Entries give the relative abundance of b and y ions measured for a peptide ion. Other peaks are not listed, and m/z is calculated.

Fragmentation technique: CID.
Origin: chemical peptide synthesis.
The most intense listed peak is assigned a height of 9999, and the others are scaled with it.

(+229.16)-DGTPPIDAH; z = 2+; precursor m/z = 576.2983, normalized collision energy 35
(227.114,2300) <y2>;(228.116,300) <y4^2+>;(342.141,1300) <y3>;(345.197,1000) <b1>;(402.219,400) <b2>;(455.225,200) <y4>;(503.266,5297) <b3>;(552.278,1000) <y5>;(600.319,200) <b4>;(649.330,2500) <y6>;
(697.372,200) <b5>;(750.378,200) <y7>;(807.400,500) <y8>;(810.456,2400) <b6>;(925.483,7997) <b7>;(996.520,9999) <b8>

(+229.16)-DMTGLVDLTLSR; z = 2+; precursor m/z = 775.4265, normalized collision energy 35
(262.151,100) <y2>;(345.197,1600) <b1>;(375.235,200) <y3>;(458.777,100) <y8^2+>;(476.283,1100) <y4>;(577.285,1000) <b3>;(589.367,9901) <y5>;(634.307,1100) <b4>;(704.394,700) <y6>;(747.391,2400) <b5>;
(803.462,700) <y7>;(846.459,1899) <b6>;(916.546,300) <y8>;(961.486,9999) <b7>;(973.568,1400) <y9>;(1074.570,1999) <b8>;(1175.618,500) <b9>;(1205.656,1500) <y11>;(1288.702,200) <b10>;(1375.734,400) <b11>

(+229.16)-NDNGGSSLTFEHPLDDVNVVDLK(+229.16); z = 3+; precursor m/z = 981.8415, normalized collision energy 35
(344.213,909) <b1>;(376.276,4155) <y1>;(401.765,130) <y5^2+>;(459.240,2467) <b2>;(489.360,7143) <y2>;(508.321,130) <y7^2+>;(565.835,130) <y8^2+>;(573.283,909) <b3>;(604.387,2856) <y3>;(623.348,519) <y9^2+>;
(630.304,649) <b4>;(679.890,260) <y10^2+>;(687.326,1299) <b5>;(703.455,5712) <y4>;(728.416,2467) <y11^2+>;(744.849,8183) <b12^2+>;(774.358,1299) <b6>;(793.376,1817) <b13^2+>;(796.946,1169) <y12^2+>;(802.524,2727) <y5>;
(849.918,3506) <b14^2+>;(861.390,2856) <b7>;(907.431,8442) <b15^2+>;(916.567,7402) <y6>;(935.001,1299) <y14^2+>;(964.945,4416) <b16^2+>;(974.474,260) <b8>;(985.525,130) <y15^2+>;(1014.479,4284) <b17^2+>;(1015.635,5195) <y7>;
(1042.067,779) <y16^2+>;(1071.500,4155) <b18^2+>;(1075.522,2337) <b9>;(1085.583,649) <y17^2+>;(1121.035,2597) <b19^2+>;(1130.662,3896) <y8>;(1157.610,649) <y19^2+>;(1170.569,1039) <b20^2+>;(1186.121,649) <y20^2+>;(1222.590,2077) <b10>;
(1228.082,3376) <b21^2+>;(1243.142,2077) <y21^2+>;(1245.689,2986) <y9>;(1284.624,1948) <b22^2+>;(1300.656,909) <y22^2+>;(1351.633,8959) <b11>;(1358.773,1948) <y10>;(1455.826,9999) <y11>;(1488.692,4675) <b12>;(1592.885,390) <y12>;
(1721.927,130) <y13>

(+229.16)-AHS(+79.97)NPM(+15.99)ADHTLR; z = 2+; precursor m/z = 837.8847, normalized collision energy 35
(288.203,200) <y2>;(301.207,900) <b1>;(389.251,200) <y3>;(430.208,200) <y7^2+>;(438.266,1000) <b2>;(478.735,200) <y8^2+>;(517.720,200) <b7^2+>;(526.310,9999) <y4>;(535.756,200) <y9^2+>;(605.265,500) <b3>;
(619.255,500) <y10^2+>;(641.337,1700) <y5>;(687.785,400) <y11^2+>;(694.287,1200) <b10^2+>;(712.374,1300) <y6>;(719.307,4299) <b4>;(816.360,2099) <b5>;(956.462,3501) <y8>;(1034.433,600) <b7>;(1070.505,3501) <y9>;
(1149.460,5000) <b8>;(1237.503,600) <y10>;(1374.562,600) <y11>;(1387.566,100) <b10>

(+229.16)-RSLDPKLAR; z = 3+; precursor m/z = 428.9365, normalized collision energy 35
(175.119,5737) <y1>;(237.155,164) <b2^2+>;(246.156,984) <y2>;(293.697,492) <b3^2+>;(350.211,2788) <y6^2+>;(351.211,1147) <b4^2+>;(359.240,1639) <y3>;(386.271,984) <b1>;(399.737,1476) <b5^2+>;(406.753,6723) <y7^2+>;
(450.269,1639) <y8^2+>;(463.785,3115) <b6^2+>;(473.303,492) <b2>;(487.335,1311) <y4>;(520.327,7377) <b7^2+>;(555.845,9999) <b8^2+>;(586.387,164) <b3>;(699.415,984) <y6>;(701.414,492) <b4>

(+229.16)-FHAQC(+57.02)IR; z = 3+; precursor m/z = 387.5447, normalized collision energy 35
(175.119,1600) <y1>;(257.652,9501) <b2^2+>;(288.203,1999) <y2>;(293.171,2199) <b3^2+>;(324.168,3200) <y5^2+>;(357.200,3401) <b4^2+>;(377.239,2900) <b1>;(392.698,300) <y6^2+>;(437.216,1400) <b5^2+>;(448.234,9701) <y3>;
(493.758,600) <b6^2+>;(514.298,9999) <b2>;(576.292,6000) <y4>;(585.335,1999) <b3>;(647.329,3300) <y5>;(713.393,200) <b4>

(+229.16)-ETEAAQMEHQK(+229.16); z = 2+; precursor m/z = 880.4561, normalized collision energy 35
(359.213,2900) <b1>;(376.276,4599) <y1>;(460.260,1899) <b2>;(504.334,6098) <y2>;(550.790,100) <y7^2+>;(586.308,500) <y8^2+>;(589.303,7597) <b3>;(628.793,500) <b9^2+>;(641.393,9999) <y3>;(660.340,6000) <b4>;
(692.822,1600) <b10^2+>;(701.353,1899) <y10^2+>;(731.377,6098) <b5>;(770.436,4599) <y4>;(859.436,7699) <b6>;(901.476,4799) <y5>;(990.476,4499) <b7>;(1029.535,2800) <y6>;(1100.572,5097) <y7>;(1119.519,9901) <b8>;
(1171.609,6098) <y8>;(1256.578,4299) <b9>;(1300.652,1600) <y9>;(1384.636,3200) <b10>;(1401.699,3200) <y10>